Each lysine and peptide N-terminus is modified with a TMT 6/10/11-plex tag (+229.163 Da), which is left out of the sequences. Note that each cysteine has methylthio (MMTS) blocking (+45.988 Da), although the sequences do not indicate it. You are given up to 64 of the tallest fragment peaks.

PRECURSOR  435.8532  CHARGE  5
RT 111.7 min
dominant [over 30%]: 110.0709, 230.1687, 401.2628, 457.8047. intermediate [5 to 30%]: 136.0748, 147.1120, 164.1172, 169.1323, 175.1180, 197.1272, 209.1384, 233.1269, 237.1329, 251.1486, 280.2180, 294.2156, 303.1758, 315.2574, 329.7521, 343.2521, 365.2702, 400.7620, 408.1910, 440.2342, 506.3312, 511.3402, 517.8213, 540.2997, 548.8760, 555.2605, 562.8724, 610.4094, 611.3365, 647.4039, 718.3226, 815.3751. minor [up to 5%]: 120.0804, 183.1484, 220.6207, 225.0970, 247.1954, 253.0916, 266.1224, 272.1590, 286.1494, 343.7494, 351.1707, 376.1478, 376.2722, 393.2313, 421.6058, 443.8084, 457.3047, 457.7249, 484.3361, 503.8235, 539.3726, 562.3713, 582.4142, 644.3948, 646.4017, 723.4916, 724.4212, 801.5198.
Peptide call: KVDIPLHVPYDHQR (high)
Theoretical neutral mass: 2174.2366 Da
Share of listed intensity explained: 73%
Cleavages seen: 13 of 13
Fragment assignments:
b3 2+ 401.26
imm H 110.07
b4 2+ 457.80
whole tag 230.17
b6 2+ 562.87
y6 815.38
int HV-CO 209.14
y3 440.23
b5 2+ 506.33
y6 2+ 408.19
y1 175.12
y5 718.32
y4 555.26
int HV 237.13
y2 303.18
b1 2+ 294.22
imm Y 136.07
int VP 197.13
int VP-CO 169.13
int LH 251.15
y3 2+ 220.62
y8 3+ 351.17
int DH 253.09
y2-NH3 286.15
b2 2+ 343.75
b3 801.52
int PYD 376.15
y7 2+ 457.72
int HQ 266.12
int DH-CO 225.10

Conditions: The study's record names Mus musculus and Rattus norvegicus. Proteolysis was carried out with trypsin. Tandem mass spectra were obtained on Q Exactive HF.